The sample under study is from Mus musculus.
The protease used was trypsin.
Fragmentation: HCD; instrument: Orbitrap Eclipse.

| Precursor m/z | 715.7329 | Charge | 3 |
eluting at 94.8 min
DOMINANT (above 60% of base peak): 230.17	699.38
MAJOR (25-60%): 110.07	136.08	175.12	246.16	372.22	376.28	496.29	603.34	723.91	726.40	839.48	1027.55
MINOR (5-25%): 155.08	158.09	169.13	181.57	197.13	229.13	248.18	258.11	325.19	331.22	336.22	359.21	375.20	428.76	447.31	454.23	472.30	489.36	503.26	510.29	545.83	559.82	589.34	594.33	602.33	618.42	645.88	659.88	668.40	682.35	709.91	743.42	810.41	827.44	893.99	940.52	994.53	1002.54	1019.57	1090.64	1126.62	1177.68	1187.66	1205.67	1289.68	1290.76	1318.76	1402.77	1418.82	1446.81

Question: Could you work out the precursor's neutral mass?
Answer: Computed: 2144.177 Da. Method: (m/z − 1.00728) × 3.

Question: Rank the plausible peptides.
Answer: [TMT6plex]-EIRDLYVSIQPVQEAR (confidence 0.99)

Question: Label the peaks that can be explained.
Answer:
ion	m/z
y1	175.12
y2	246.16
y3	375.20
y4	503.26
y5	602.33
y6	699.38
y7	827.44
y8	940.52
y9	1027.55
y10	1126.62
y11	1289.68
y12	1402.77
y15^2+	893.99
b1	359.21
b2	472.30
b4	743.42
b4^2+	372.22
b5^2+	428.76
b6	1019.57
b6^2+	510.29
b7^2+	559.82
b8	1205.67
b8^2+	603.34
b9	1318.76
b9^2+	659.88
b10	1446.81
b10^2+	723.91
y1-NH3	158.09
y2-NH3	229.13
y6-NH3	682.35
y7-NH3	810.41
b4-NH3	726.40
b5-NH3	839.48
b6-NH3	1002.54
b8-H2O	1187.66
b8-H2O^2+	594.33
a1	331.22
a8	1177.68
a9	1290.76
a10	1418.82
PV-CO internal	169.13
PV internal	197.13
QE internal	258.11
QPV internal	325.19
PVQE internal	454.23
Imm-Y	136.08
whole tag	230.17

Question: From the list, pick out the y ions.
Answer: y1, y2, y3, y4, y5, y6, y7, y8, y9, y10, y11, y12 and y15.